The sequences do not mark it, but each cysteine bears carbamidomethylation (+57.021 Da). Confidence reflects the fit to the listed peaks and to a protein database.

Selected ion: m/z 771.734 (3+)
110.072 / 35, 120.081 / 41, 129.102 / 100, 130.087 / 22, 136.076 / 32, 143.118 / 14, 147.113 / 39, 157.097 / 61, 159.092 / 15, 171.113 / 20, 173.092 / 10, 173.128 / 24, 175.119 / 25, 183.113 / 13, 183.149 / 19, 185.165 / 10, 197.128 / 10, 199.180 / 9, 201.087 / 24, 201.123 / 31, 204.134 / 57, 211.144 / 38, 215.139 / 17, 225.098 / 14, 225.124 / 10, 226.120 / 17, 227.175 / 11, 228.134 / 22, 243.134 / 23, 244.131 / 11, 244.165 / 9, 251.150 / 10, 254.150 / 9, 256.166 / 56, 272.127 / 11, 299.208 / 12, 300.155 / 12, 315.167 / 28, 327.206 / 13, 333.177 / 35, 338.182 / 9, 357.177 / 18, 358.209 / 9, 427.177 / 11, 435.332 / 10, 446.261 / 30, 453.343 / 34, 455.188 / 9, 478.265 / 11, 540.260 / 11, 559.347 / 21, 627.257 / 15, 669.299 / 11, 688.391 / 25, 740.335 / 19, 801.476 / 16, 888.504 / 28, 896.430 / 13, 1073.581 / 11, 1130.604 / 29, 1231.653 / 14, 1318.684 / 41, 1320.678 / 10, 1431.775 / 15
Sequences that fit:
1) VGVAEAMSHISTGGGASLELLEGK, 99%
Intensity explained: 72%
Bonds covered: 16 of 23
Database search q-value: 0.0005
Precursor neutral mass: 2312.180 Da
Peak assignments:
110.072 / 35 <immonium H>, 120.081 / 41 <unknown>, 129.102 / 100 <a2>, 130.087 / 22 <y1-NH3>, 136.076 / 32 <unknown>, 143.118 / 14 <int. VA-CO>, 147.113 / 39 <y1>, 157.097 / 61 <b2>, 159.092 / 15 <unknown>, 171.113 / 20 <int. VA>, 173.092 / 10 <int. AE-CO>, 173.128 / 24 <int. IS-CO>, 175.119 / 25 <unknown>, 183.113 / 13 <int. IS-H2O>, 183.149 / 19 <unknown>, 185.165 / 10 <unknown>, 197.128 / 10 <unknown>, 199.180 / 9 <int. LL-CO>, 201.087 / 24 <int. AE>, 201.123 / 31 <int. IS>, 204.134 / 57 <y2>, 211.144 / 38 <unknown>, 215.139 / 17 <int. LE-CO>, 225.098 / 14 <int. SH>, 225.124 / 10 <int. LE-H2O>, 226.120 / 17 <unknown>, 227.175 / 11 <int. LL>, 228.134 / 22 <int. GVA>, 243.134 / 23 <int. LE>, 244.131 / 11 <unknown>, 244.165 / 9 <unknown>, 251.150 / 10 <int. HI>, 254.150 / 9 <unknown>, 256.166 / 56 <b3>, 272.127 / 11 <int. AEA>, 299.208 / 12 <a4>, 300.155 / 12 <int. VAE>, 315.167 / 28 <y3-H2O>, 327.206 / 13 <b4>, 333.177 / 35 <y3>, 338.182 / 9 <int. SHI>, 357.177 / 18 <int. GVAE>, 358.209 / 9 <unknown>, 427.177 / 11 <int. AMSH>, 435.332 / 10 <unknown>, 446.261 / 30 <y4>, 453.343 / 34 <unknown>, 455.188 / 9 <unknown>, 478.265 / 11 <unknown>, 540.260 / 11 <unknown>, 559.347 / 21 <y5>, 627.257 / 15 <unknown>, 669.299 / 11 <unknown>, 688.391 / 25 <y6>, 740.335 / 19 <unknown>, 801.476 / 16 <y7>, 888.504 / 28 <y8>, 896.430 / 13 <unknown>, 1073.581 / 11 <y11>, 1130.604 / 29 <y12>, 1231.653 / 14 <y13>, 1318.684 / 41 <y14>, 1320.678 / 10 <unknown>, 1431.775 / 15 <y15>

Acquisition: Digestion protease: trypsin. Run on Q Exactive.